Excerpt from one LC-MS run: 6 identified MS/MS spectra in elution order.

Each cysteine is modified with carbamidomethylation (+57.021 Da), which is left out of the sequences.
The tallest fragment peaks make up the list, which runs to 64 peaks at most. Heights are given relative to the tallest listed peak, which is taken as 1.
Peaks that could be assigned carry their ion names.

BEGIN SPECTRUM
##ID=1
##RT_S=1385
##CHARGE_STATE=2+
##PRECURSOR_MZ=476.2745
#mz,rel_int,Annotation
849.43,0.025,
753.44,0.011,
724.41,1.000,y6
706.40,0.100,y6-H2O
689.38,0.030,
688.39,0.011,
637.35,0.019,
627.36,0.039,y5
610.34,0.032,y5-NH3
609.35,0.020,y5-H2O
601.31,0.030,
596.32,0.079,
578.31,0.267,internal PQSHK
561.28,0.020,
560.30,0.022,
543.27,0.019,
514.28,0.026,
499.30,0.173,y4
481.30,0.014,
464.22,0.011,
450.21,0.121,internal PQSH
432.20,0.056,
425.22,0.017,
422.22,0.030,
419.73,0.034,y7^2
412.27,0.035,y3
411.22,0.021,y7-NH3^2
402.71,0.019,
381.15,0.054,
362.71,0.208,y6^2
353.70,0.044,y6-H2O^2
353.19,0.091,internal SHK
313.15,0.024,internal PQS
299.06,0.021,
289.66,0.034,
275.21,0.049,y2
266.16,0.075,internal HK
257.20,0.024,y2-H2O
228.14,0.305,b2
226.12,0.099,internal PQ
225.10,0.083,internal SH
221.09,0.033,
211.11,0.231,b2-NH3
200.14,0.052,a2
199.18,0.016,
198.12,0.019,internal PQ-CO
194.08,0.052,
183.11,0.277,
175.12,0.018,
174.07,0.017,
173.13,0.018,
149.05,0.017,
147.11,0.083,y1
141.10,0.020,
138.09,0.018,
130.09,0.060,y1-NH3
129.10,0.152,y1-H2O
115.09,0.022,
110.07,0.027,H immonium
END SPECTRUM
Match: LNPQSHKK
Estimated probability: 0.99
Measured neutral mass: 950.534 Da

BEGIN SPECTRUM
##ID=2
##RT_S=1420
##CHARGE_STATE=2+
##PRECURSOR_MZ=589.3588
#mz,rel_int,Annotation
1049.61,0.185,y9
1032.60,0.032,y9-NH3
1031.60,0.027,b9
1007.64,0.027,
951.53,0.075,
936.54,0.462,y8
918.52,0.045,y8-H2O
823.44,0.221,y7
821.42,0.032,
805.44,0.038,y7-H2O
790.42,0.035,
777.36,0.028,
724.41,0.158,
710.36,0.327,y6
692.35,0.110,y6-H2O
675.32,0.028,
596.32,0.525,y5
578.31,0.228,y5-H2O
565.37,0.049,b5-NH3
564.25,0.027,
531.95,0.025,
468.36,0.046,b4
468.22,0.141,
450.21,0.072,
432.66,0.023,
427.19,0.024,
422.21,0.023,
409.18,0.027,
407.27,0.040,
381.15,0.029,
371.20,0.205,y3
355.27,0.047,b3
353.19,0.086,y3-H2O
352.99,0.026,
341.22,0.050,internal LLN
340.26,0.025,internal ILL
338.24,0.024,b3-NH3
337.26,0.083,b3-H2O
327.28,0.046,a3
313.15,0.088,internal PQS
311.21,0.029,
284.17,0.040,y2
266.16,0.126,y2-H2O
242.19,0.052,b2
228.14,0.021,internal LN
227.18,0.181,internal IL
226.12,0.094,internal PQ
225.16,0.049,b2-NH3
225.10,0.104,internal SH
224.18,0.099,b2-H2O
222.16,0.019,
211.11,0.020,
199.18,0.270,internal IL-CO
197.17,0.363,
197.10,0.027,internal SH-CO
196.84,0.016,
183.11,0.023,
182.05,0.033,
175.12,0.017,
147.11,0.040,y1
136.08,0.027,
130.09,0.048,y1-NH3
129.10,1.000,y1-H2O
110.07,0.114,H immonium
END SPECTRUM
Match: KILLNPQSHK
Estimated probability: 0.99
Measured neutral mass: 1176.703 Da

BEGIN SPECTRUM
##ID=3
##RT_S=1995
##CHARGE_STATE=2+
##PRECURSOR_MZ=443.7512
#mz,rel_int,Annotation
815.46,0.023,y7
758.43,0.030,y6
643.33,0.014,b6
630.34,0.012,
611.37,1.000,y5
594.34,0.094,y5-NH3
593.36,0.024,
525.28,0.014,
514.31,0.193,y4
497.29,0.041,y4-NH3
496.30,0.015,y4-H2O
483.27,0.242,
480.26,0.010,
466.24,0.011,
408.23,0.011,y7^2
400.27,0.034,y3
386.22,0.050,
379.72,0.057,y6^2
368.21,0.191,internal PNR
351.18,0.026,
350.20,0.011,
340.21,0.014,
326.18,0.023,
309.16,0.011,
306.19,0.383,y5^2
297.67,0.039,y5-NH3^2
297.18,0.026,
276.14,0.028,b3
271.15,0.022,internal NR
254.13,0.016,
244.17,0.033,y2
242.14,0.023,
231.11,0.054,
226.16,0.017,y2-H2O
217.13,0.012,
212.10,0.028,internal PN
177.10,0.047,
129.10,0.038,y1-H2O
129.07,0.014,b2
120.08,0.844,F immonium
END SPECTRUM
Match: AGFPNRPK
Estimated probability: 0.99
Measured neutral mass: 885.488 Da

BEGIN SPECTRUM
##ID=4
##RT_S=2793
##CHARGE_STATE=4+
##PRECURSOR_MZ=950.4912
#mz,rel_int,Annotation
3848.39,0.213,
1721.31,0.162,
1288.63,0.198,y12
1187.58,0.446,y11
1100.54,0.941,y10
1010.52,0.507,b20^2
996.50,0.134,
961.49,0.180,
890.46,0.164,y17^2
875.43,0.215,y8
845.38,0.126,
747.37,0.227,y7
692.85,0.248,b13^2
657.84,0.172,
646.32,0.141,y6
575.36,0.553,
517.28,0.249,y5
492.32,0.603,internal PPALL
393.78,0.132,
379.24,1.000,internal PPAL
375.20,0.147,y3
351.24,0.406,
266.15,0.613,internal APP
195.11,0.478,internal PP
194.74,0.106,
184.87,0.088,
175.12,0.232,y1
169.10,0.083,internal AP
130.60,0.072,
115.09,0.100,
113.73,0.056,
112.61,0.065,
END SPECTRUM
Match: RVSALEGGREEEAPPEAAAVPPALLTSPQQTEAAAER
Estimated probability: 0.90
Measured neutral mass: 3797.936 Da

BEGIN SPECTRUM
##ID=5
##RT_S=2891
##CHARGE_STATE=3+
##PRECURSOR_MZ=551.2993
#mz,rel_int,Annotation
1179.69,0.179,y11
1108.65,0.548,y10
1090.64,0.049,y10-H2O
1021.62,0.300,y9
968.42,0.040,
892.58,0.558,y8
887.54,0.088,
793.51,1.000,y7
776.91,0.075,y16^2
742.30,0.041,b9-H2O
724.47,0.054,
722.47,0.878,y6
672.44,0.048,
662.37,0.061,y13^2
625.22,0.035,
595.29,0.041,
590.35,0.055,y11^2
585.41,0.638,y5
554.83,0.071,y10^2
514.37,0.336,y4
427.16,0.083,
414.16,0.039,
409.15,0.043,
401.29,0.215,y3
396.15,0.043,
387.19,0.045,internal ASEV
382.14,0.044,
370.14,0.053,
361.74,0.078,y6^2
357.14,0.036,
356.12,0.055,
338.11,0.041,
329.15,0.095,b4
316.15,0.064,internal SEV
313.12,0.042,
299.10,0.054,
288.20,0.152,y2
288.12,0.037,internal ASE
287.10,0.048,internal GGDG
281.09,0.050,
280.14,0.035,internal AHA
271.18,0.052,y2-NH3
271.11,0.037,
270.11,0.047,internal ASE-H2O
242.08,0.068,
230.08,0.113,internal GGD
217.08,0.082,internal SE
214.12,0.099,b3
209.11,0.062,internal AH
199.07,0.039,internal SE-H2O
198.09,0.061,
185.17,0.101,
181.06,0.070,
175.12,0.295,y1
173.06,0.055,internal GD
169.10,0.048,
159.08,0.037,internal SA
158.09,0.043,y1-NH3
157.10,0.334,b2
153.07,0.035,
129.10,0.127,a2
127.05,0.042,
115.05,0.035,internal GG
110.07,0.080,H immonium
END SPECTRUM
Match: VGGDGSASEVAHALLLR
Estimated probability: 0.99
Measured neutral mass: 1650.876 Da

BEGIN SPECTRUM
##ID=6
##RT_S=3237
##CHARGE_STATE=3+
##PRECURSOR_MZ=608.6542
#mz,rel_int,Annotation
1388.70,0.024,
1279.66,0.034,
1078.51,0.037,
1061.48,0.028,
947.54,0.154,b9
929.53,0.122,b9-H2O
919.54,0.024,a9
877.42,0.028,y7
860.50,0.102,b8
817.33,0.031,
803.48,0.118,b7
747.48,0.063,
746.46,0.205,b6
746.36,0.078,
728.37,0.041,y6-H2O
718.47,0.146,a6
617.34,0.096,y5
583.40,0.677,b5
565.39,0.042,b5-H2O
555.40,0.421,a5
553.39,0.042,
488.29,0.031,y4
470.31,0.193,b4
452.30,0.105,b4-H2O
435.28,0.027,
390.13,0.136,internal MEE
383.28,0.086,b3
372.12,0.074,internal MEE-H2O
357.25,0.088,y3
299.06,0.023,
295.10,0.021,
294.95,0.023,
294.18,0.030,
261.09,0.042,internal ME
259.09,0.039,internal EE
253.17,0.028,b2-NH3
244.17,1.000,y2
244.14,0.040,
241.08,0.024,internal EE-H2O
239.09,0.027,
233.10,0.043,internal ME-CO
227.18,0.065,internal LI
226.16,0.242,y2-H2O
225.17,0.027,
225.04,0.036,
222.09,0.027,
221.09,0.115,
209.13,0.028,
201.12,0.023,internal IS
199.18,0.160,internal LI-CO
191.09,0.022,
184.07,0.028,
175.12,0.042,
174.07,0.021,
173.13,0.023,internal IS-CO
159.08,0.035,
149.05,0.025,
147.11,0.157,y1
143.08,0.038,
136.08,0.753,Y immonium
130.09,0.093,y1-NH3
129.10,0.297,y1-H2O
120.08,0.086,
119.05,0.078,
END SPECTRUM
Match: RLISLYGGSMEEMIPK
Estimated probability: 0.99
Measured neutral mass: 1822.941 Da

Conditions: The specimen is from Homo sapiens. Frag. method: HCD.